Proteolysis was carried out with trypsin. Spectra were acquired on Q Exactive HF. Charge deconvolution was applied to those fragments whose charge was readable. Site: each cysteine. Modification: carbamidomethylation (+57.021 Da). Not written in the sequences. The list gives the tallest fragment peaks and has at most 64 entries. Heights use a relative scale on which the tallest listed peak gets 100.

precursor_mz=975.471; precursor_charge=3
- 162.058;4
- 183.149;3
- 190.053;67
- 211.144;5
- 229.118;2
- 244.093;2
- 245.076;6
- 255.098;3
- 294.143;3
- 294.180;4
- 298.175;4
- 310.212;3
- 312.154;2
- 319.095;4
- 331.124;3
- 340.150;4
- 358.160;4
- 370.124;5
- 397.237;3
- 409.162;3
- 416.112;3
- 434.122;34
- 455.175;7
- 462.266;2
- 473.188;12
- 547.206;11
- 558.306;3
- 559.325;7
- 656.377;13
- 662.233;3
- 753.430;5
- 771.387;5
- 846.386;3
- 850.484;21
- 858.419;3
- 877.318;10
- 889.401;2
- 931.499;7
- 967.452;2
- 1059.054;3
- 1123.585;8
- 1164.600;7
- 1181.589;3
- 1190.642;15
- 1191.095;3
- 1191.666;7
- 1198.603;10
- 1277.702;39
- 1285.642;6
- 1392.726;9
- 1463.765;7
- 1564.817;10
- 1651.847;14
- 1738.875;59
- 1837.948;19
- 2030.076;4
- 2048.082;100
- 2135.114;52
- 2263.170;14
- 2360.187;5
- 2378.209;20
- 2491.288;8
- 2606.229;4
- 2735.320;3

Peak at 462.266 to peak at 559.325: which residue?
The match is proline (P): gap 97.059, residue mass 97.053.

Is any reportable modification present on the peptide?
Yes, this peptide has acetylation on the N-terminus and oxidation on M1.

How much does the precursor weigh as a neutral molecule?
A neutral mass of 2923.391 Da follows from (m/z − 1.00728) × 3.

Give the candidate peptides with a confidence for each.
[Acetyl]-M[Oxidation]EDLDQSPLVSSTADSPSRPPPPPAFK
Estimated confidence: 99%
Lower-ranked matches: none in contention

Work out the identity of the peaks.
2048.082 [y_20], 190.053 [b_1], 1738.875 [y_17], 2135.114 [y_21], 1277.702 [y_12], 434.122 [b_3], 850.484 [y_8], 2378.209 [y_23], 1837.948 [y_18], 2263.170 [y_22], 1651.847 [y_16], 656.377 [y_6], 473.188 [int EDLD], 547.206 [b_4], 877.318 [b_7], 1564.817 [y_15], 1392.726 [y_13], 1123.585 [y_22-NH3^2+], 2491.288 [y_24], 559.325 [y_5], 1463.765 [y_14], 245.076 [int ED], 2360.187 [y_23-H2O], 753.430 [y_7], 211.144 [int PL], 370.124 [b_3-CH4SO], 2030.076 [y_20-H2O], 340.150 [int EDL-H2O], 358.160 [int EDL], 294.180 [y_2], 319.095 [b_2], 298.175 [int SPL], 162.058 [a_1], 331.124 [int DQS], 310.212 [int PLV], 662.233 [b_5], 183.149 [int PL-CO], 416.112 [b_3-H2O], 255.098 [b_2-CH4SO], 1059.054 [y_21-H2O^2+], 462.266 [y_4], 229.118 [int DL], 244.093 [int DQ]